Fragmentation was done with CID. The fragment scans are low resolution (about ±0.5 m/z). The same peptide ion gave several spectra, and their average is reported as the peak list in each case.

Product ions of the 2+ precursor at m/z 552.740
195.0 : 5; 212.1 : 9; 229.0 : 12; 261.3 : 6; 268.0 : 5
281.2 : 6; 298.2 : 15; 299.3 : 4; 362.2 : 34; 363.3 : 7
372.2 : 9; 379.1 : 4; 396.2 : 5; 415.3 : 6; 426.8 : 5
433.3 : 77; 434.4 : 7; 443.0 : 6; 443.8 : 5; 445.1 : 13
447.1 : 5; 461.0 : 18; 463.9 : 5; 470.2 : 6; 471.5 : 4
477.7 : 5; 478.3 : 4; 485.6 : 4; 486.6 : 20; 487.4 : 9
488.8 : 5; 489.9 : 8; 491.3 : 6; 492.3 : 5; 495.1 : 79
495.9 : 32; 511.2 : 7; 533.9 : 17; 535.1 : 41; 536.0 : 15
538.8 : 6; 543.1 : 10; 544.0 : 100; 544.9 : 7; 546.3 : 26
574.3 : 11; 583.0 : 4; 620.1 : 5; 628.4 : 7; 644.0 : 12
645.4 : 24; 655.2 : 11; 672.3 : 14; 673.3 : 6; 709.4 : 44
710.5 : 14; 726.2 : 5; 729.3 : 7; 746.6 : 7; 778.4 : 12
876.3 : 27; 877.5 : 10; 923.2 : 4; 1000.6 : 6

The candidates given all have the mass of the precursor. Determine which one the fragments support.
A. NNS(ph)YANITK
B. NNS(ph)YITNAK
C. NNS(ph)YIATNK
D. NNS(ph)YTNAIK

Option C. A count of matched b and y ions gives 6 for A, 8 for B, 10 for C and 7 for D.

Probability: 0.99
Peak identities:
| m/z | ion |
|---|---|
| 212.1 | b2-NH3 |
| 229.0 | b2 |
| 298.2 | b3-H3PO4 |
| 362.2 | y3 |
| 363.3 | y3 isotope |
| 379.1 | b3-NH3 |
| 396.2 | b3 |
| 415.3 | y4-H2O |
| 433.3 | y4 |
| 434.4 | y4 isotope |
| 461.0 | b4-H3PO4 |
| 495.9 | y8 2+ |
| 544.0 | parent-H2O 2+ |
| 546.3 | y5 |
| 574.3 | b5-H3PO4 |
| 645.4 | b6-H3PO4 |
| 655.2 | b5-NH3 |
| 672.3 | b5 |
| 673.3 | b5 isotope |
| 709.4 | y6 |
| 710.5 | y6 isotope |
| 726.2 | b6-NH3 |
| 778.4 | y7-H3PO4 |
| 876.3 | y7 |
| 877.5 | y7 isotope |